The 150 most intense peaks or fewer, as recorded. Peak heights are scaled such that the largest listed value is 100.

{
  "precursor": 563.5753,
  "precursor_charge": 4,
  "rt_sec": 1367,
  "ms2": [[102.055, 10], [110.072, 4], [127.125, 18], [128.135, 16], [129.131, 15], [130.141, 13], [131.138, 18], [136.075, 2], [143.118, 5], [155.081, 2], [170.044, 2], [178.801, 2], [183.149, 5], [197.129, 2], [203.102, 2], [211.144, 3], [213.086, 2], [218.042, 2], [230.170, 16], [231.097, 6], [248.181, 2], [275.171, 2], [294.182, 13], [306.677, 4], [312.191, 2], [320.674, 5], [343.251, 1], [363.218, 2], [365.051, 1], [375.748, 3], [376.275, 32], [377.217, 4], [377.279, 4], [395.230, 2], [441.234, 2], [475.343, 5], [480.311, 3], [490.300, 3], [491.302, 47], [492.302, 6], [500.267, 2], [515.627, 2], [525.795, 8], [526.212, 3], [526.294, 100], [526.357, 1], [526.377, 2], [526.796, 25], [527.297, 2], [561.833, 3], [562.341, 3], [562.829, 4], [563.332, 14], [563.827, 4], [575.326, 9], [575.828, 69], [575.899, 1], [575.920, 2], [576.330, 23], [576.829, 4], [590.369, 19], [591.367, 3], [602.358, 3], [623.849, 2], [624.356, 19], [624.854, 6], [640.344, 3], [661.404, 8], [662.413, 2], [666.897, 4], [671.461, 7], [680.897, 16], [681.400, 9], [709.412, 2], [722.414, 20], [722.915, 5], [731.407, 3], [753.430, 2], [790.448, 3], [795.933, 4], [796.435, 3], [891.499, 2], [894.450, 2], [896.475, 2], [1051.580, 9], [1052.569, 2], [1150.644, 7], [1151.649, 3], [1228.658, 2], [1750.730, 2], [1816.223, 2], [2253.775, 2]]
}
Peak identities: y1+ at 376.275 | y2+ at 491.302 | y3+ at 590.369 | y4+ at 661.404 | y5+ at 790.448 | y6+ at 891.499 | b2++ at 375.748 | b5+ at 1051.580 | b5++ at 526.294 | b6+ at 1150.644 | b6++ at 575.828 | b7++ at 624.356 | b8++ at 680.897 | b10++ at 795.933 | b9-H2O++ at 722.414 | internal-PL-CO at 183.149 | internal-VP at 197.129 | internal-TE-CO at 203.102 | internal-PL at 211.144 | internal-TE-H2O at 213.086 | internal-TE at 231.097 | internal-PLT-H2O at 294.182 | internal-PLT at 312.191 | internal-PLTE at 441.234 | imm E at 102.055 | imm Y at 136.075 | cleaved tag at 230.170 | tag reporter at 127.125 | tag reporter at 128.135 | tag reporter at 129.131 | tag reporter at 130.141 | tag reporter at 131.138 | y1+ 13C at 377.279 | y2+ 13C at 492.302 | b5++ 13C at 526.796 | b5++ 13C2 at 527.297 | b6++ 13C at 576.330 | b6++ 13C2 at 576.829 | b7++ 13C at 624.854 | y4+ 13C at 662.413 | b8++ 13C at 681.400 | b9-H2O++ 13C at 722.915 | b10++ 13C at 796.435 | b6+ 13C at 1151.649
Best match: [TMT6plex]-K[TMT6plex]YGEDVPLTEAVDK[TMT6plex]
How sure: firm, 99%
Could also be: none close
Mods: a TMT 6/10/11-plex tag on the N-terminus, a TMT 6/10/11-plex tag on K1 and a TMT 6/10/11-plex tag on K14
Molecular formula: C93[13C]12H170N19[15N]3O31
Theoretical neutral mass: 2250.2716 Da
Intensity explained: 80%
Bonds covered: 10 of 13
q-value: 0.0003
From protein: CD63 antigen (CD63, A0A8V0ZSG5)
Position in protein: 169-182
Species: Gallus gallus
Neutral mass: 2250.272 Da
Order taken from the database: K1-Y2, G3-D5

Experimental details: This sample is of Gallus gallus origin. Conditions of this sample: strain: specific-pathogen-free chicken; material: bursa of Fabricius; fraction: 8. Proteins were proteolysed with trypsin. Spectra were acquired by HCD fragmentation; the instrument was Q Exactive Plus.